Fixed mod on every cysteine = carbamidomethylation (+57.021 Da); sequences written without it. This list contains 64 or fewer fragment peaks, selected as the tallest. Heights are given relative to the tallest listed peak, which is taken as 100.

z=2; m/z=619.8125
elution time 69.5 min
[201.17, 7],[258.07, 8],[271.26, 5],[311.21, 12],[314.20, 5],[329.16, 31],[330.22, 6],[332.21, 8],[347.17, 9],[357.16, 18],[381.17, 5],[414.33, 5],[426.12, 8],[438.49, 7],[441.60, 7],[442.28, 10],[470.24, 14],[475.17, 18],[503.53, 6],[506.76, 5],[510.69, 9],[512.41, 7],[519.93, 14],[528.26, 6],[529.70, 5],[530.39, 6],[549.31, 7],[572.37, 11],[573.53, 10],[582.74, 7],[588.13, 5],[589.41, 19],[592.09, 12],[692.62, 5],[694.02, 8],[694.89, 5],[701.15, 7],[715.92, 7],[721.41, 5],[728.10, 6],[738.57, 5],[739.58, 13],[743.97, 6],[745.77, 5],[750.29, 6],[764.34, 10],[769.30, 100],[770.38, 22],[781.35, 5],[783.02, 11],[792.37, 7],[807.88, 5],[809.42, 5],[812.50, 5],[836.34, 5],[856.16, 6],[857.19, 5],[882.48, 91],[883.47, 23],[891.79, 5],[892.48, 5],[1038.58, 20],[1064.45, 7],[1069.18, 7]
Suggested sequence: AEGVLFFQGDR
Confidence in the match: 0.99
Other candidates: nothing close
Calculated mass: 1237.6091 Da
Explained intensity: 54%
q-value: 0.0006
Source protein: Hemopexin (HPX, P02790)
Protein positions: 156-166
Organism: Homo sapiens
Observed mass: 1237.610 Da
Peptide ends: one end was not made by the enzyme
Residues the ladder does not order: A1-E2, G9-D10
Interpreted peaks: [(769.30, "y6"), (882.48, "y7"), (329.16, "a4 or y3-H2O"), (883.47, "y7 13C"), (770.38, "y6 13C"), (1038.58, "y9"), (357.16, "b4"), (475.17, "y4"), (470.24, "b5"), (519.93, "y9++"), (764.34, "b7"), (347.17, "y3"), (258.07, "b3"), (201.17, "b2"), (1064.45, "b10"), (892.48, "b8")]

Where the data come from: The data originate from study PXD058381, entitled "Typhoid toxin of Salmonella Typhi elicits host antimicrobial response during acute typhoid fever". Organism of origin: Homo sapiens. The sample: material: blood plasma, immunodepleted of 14 abundant proteins. The peptides result from digestion with trypsin. Setup: LTQ Orbitrap Elite, CID. Expect fragment mass errors of up to 0.5 m/z.